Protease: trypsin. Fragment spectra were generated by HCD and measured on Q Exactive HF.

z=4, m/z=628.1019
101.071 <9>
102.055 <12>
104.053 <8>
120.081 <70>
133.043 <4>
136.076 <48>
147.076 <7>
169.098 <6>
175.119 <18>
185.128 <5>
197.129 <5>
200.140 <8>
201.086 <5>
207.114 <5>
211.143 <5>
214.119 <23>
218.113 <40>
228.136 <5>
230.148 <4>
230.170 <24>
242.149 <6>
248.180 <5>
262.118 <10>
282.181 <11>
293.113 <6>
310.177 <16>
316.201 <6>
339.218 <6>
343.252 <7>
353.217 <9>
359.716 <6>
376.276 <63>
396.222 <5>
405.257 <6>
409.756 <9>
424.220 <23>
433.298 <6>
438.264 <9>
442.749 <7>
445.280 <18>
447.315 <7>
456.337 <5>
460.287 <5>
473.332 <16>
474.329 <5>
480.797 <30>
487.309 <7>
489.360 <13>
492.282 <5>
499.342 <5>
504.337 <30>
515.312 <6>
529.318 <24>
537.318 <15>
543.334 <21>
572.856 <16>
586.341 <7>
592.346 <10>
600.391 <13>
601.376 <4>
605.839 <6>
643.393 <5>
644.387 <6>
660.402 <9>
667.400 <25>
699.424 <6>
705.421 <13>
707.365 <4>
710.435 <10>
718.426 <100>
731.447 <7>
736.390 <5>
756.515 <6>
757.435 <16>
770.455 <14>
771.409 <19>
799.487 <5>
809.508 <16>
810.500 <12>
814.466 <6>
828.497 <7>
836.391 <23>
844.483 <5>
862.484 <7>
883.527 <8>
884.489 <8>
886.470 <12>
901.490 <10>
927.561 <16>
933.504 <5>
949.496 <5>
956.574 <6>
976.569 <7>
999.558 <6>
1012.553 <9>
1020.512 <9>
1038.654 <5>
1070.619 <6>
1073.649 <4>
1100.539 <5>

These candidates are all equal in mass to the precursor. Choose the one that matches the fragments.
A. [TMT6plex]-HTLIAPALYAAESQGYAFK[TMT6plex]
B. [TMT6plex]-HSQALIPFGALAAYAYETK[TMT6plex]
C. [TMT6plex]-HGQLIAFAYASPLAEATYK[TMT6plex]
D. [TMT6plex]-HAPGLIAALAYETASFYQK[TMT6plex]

The answer is [TMT6plex]-HAPGLIAALAYETASFYQK[TMT6plex], option D. Matching b and y ions: 3 for A, 3 for B, 1 for C and 14 for D.

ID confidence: confident, 99%
Peak assignments:
101.071  immonium Q
102.055  immonium E
120.081  immonium F
136.076  immonium Y
230.170  cleaved tag
353.217  b(5)++
376.276  y(1)
409.756  b(6)++
438.264  b(2)
445.280  b(7)++
480.797  b(8)++
487.309  y(2)-NH3
504.337  y(2)
572.856  b(10)++
592.346  b(4)
667.400  y(3)
705.421  b(5)
814.466  y(4)
884.489  y(5)-NH3
901.490  y(5)
1073.649  b(9)